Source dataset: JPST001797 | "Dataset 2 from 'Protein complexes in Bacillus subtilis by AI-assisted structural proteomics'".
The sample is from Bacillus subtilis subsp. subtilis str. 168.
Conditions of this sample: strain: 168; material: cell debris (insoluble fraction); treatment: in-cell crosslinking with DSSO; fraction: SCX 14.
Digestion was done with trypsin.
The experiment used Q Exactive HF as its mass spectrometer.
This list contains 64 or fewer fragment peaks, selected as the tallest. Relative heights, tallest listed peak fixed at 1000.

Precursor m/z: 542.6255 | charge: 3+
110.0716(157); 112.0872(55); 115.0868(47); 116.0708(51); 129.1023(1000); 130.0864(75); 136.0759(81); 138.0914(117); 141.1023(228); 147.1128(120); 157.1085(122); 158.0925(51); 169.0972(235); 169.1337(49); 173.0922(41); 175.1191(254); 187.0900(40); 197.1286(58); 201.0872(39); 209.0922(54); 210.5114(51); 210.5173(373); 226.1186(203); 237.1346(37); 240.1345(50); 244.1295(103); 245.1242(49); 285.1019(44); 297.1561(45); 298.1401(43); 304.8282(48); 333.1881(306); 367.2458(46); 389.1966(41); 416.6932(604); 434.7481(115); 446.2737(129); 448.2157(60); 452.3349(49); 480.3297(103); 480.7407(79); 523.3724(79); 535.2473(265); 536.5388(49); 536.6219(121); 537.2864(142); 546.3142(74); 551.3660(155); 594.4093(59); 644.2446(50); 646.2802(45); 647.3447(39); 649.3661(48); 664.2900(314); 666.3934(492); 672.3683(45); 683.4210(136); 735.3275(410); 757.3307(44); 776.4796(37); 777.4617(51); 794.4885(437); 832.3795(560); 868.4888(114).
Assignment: RPLLADKPAESDASR, 99%
Elemental formula: C68H116N22O24; Theoretical neutral mass: 1624.8533 Da; Explained intensity: 63%; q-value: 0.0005; Organism: Bacillus subtilis; Neutral mass: 1624.855 Da; Order not fixed by the main ion series: R1-L3, A13-S14
Assigned peaks:
y1: 175.1191
y3: 333.1881
y4: 448.2157
y5: 535.2473
y6: 664.2900
y7: 735.3275
y8: 832.3795
y8++: 416.6932
y9++: 480.7407
b3: 367.2458
b4: 480.3297
b5: 551.3660
b6: 666.3934
b7: 794.4885
b8++: 446.2737
b10++: 546.3142
b12++: 647.3447
y1-H2O: 157.1085
y1-NH3: 158.0925
y2-NH3: 245.1242
y6-H2O: 646.2802
b2-NH3: 237.1346
b6-NH3: 649.3661
b7-H2O: 776.4796
b7-NH3: 777.4617
a4: 452.3349
a5: 523.3724
p-H2O+++: 536.6219
internal PA-CO: 141.1023
internal PA: 169.0972
internal AE-CO: 173.0922
internal AE: 201.0872
internal DK: 244.1295
internal PAE: 298.1401
R-NH3 immonium: 112.0872